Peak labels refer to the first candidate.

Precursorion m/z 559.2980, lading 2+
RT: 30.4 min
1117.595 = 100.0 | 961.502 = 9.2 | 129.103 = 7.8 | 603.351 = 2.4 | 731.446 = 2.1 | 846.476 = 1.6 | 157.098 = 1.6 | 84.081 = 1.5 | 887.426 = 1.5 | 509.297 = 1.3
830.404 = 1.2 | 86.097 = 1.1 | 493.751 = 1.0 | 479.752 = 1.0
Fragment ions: Imm-K-NH3 at 84.081; Imm-L/I at 86.097; a2 at 129.103; b2 at 157.098; b9²⁺ at 493.751; y5 at 603.351; y6 at 731.446; y7 at 846.476; b8 at 887.426; y8 at 961.502; precursor at 1117.595
Match: GVDDKSREVL [0.99]
Theoretical neutral mass: 1116.5775 Da
Error: +3.5 ppm
Intensity explained: 97%
Protein: Schlafen family member 11 (SLFN11, Q7Z7L1)
Position in protein: 249-258
Measured neutral mass: 1116.581 Da
Order not fixed by the main ion series: G1-V2, S6-E8

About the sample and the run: Derived from Homo sapiens. The sample: run type: fraction series; strain: SK-N-MC expressing HLA-A*02:01; material: cells; health: Ewing sarcoma; treatment: untreated; extract: HLA class I peptides (bb7.2 immunoprecipitation); fraction: 3. Enzyme field: none; sample not digested. Mass spectrometer used: Orbitrap Fusion.